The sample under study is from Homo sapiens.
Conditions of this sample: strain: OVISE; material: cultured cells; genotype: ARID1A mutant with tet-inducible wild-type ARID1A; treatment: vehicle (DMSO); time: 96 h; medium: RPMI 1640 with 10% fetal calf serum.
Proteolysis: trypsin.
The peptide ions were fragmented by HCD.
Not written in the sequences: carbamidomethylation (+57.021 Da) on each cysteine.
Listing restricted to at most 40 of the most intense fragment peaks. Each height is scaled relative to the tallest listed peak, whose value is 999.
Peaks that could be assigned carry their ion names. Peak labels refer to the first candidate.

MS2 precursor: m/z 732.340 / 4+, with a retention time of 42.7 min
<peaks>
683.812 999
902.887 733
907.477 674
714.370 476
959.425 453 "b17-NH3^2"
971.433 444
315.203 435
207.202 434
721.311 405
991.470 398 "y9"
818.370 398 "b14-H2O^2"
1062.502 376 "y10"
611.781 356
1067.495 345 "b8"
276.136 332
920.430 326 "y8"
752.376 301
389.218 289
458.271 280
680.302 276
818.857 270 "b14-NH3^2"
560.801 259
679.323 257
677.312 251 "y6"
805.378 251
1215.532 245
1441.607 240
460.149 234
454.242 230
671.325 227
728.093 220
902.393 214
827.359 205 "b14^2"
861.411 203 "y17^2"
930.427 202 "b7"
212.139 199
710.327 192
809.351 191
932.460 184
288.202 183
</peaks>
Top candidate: IREEELCHHSSSSTPLAADKESQGEK with an M+1 precursor (prob. 90%)
Cleavages seen: 8 of 25 | Taxon: Homo sapiens | Observed mass: 2925.331 Da (M+1 peak) | Residues the ladder does not order: I1-C7, S10-T14, P15-L16, D19-K20, E21-K26